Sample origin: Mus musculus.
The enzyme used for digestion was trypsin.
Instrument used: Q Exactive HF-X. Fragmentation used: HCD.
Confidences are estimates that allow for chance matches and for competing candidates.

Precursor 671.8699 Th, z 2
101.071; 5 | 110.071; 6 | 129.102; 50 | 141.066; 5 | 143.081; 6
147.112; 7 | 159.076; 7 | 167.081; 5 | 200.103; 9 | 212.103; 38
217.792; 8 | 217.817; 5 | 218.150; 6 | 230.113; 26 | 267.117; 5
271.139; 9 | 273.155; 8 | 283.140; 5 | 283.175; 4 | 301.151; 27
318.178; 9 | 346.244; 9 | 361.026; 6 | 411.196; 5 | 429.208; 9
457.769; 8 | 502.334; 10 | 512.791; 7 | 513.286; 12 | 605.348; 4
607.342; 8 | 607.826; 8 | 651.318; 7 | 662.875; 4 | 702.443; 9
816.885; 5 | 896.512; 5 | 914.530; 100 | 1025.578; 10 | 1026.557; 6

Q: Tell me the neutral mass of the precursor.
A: Subtract 1.00728 from the m/z and multiply the result by 2: 1341.725 Da.

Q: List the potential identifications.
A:
  ASAAQPDSIGVKAK 99%

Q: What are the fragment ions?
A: 914.53 is y9 | 129.10 is y1-H2O | 212.10 is b3-H2O | 301.15 is b4 | 230.11 is b3 | 513.29 is y10-NH3^2 | 502.33 is y5 | 346.24 is y3 | 200.10 is internal AQ | 429.21 is b5 | 271.14 is internal AAQ | 457.77 is y9^2 | 273.16 is a4 | 512.79 is y10-H2O^2 | 147.11 is y1 | 159.08 is b2 | 143.08 is internal AA | 218.15 is y2 | 101.07 is imm Q | 411.20 is b5-H2O | 896.51 is y9-H2O | 141.07 is b2-H2O | 283.14 is b4-H2O

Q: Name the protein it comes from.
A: E3 ubiquitin/ISG15 ligase TRIM25 (Trim25, Q3U3X7), residues 431 to 444.

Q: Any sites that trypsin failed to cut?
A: The peptide has 1, after K12.

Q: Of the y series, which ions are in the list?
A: y1, y2, y3, y5 and y9.